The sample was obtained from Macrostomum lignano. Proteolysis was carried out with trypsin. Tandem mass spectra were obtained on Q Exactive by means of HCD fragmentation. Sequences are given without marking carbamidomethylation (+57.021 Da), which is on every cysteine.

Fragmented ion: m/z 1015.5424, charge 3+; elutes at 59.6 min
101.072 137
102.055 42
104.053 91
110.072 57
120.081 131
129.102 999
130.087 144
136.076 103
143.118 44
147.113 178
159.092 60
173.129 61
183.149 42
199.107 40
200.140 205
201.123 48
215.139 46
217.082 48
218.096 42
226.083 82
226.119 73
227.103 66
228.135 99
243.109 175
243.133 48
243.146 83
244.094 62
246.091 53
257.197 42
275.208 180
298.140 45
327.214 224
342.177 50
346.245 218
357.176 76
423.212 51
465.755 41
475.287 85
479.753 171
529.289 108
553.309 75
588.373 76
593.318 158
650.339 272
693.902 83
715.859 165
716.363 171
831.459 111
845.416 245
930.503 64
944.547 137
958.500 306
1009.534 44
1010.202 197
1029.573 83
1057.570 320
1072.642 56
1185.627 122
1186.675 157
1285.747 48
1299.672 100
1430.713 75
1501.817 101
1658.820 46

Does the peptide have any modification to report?
Modifications to report: none.

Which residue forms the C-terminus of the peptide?
Lysine [K].

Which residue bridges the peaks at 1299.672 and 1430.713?
The peaks are 131.041 apart, matching methionine (M) with residue mass 131.040.

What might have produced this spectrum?
IGRPEYELVQNMIDTVNKLNELEAKK (99%)

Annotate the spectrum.
- 101.072: imm. Q
- 102.055: imm. E
- 104.053: imm. M
- 129.102: y1-18
- 130.087: y1-17
- 136.076: imm. Y
- 143.118: a2
- 147.113: y1
- 173.129: TV-28 internal
- 199.107: PE-28 internal
- 200.140: AK internal
- 201.123: TV internal
- 215.139: EL-28 internal
- 217.082: DT internal
- 218.096: NM-28 internal
- 226.083: NE-18 internal
- 227.103: PE internal
- 228.135: VQ internal
- 243.109: QN internal
- 243.133: EL internal
- 243.146: NK internal
- 244.094: NE internal
- 246.091: NM internal
- 257.197: y2-18
- 275.208: y2
- 327.214: b3
- 342.177: VQN internal
- 346.245: y3
- 357.176: LNE internal
- 423.212: b7(2+)
- 475.287: y4
- 479.753: b8(2+)
- 529.289: b9(2+)
- 553.309: b5
- 588.373: y5
- 593.318: b10(2+)
- 650.339: b11(2+)
- 693.902: y12(2+)
- 715.859: b12(2+)
- 716.363: b12(2+) isotope
- 831.459: y7
- 845.416: b7
- 930.503: y16(2+)
- 944.547: y8
- 958.500: b8
- 1009.534: parent-18(3+)
- 1029.573: a9
- 1057.570: b9
- 1072.642: y9
- 1185.627: b10
- 1186.675: y10
- 1285.747: y11
- 1299.672: b11
- 1430.713: b12
- 1501.817: y13
- 1658.820: b14

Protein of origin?
Arginine kinase (A0A1I8IA01), residues 365 to 390; number of other genes with the same peptide: 4.

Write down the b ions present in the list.
b3, b5, b7, b8, b9, b10, b11, b12 and b14.

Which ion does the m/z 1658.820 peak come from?
m/z 1658.820 represents b14, namely the first 14 residues (IGRPEYELVQNMID), charge 1+.

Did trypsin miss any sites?
2 skipped, after K18 and K25.